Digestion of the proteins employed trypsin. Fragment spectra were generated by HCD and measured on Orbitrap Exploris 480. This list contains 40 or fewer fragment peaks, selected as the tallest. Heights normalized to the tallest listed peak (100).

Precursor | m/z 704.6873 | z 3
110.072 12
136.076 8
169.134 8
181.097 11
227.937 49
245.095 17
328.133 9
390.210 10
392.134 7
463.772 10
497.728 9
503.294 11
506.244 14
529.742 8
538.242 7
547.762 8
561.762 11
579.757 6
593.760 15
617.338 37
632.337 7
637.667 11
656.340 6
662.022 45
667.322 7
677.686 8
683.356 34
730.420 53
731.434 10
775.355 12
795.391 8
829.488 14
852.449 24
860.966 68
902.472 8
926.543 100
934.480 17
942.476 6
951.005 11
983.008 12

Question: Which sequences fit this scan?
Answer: M(ox)PM(ox)PNRGQNQPVLNITNR, probability 0.99

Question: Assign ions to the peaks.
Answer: b2-CH4SO (181.097) | b2 (245.095) | b3-CH4SO (328.133) | y3 (390.210) | b3 (392.134) | y8^2+ (463.772) | y4 (503.294) | b10^2+ (593.760) | y5 (617.338) | p-CH4SO^3+ (683.356) | y6 (730.420) | y7 (829.488) | y15-NH3^2+ (852.449) | y15^2+ (860.966) | y8 (926.543) | y16^2+ (934.480) | y17-CH4SO^2+ (951.005) | y17^2+ (983.008)

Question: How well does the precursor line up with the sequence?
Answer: Theoretical m/z = 704.6861, thus error = +1.7 ppm.